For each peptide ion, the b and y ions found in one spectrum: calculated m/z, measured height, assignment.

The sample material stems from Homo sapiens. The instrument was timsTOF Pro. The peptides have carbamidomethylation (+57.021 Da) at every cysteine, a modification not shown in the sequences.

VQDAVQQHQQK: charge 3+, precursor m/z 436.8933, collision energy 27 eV
228.13=42 [b2]
403.23=65 [y3]
414.20=62 [b4]
448.24=67 [y7++]
453.73=11 [b8++]
483.76=75 [y8++]
513.27=54 [b5]
540.29=85 [y4]
541.27=100 [y9++]
605.30=95 [y10++]
668.35=42 [y5]
769.38=44 [b7]
796.41=31 [y6]
895.47=35 [y7]
966.51=76 [y8]

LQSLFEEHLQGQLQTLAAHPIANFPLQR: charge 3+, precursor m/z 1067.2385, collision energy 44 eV
329.18=31 [b3]
423.24=51 [y7++]
513.31=36 [y4]
528.30=27 [y9++]
589.33=48 [b5]
596.83=81 [y10++]
632.35=32 [y11++]
660.38=63 [y5]
667.87=13 [y12++]
724.41=12 [y13++]
762.40=46 [b13++]
774.43=56 [y6]
847.42=12 [b7]
876.95=100 [b15++]
895.51=42 [y16++]
933.49=49 [b16++]
958.55=12 [y8]
969.01=40 [b17++]
984.48=13 [b8]
988.05=46 [y18++]
1004.53=57 [b18++]
1052.08=45 [y19++]
1055.60=26 [y9]
1073.06=27 [b19++]
1097.56=26 [b9]
1108.62=12 [y20++]
1177.15=90 [y21++]
1178.13=52 [b21++]
1225.62=63 [b10]
1241.67=52 [y22++]
1479.78=13 [y26++]

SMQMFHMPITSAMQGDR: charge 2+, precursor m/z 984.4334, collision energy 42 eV
347.14=63 [b3]
478.18=58 [b4]
606.27=100 [y5]
762.31=30 [b6]
893.35=28 [b7]
1075.52=14 [y10]
1103.48=13 [b9]
1206.56=80 [y11]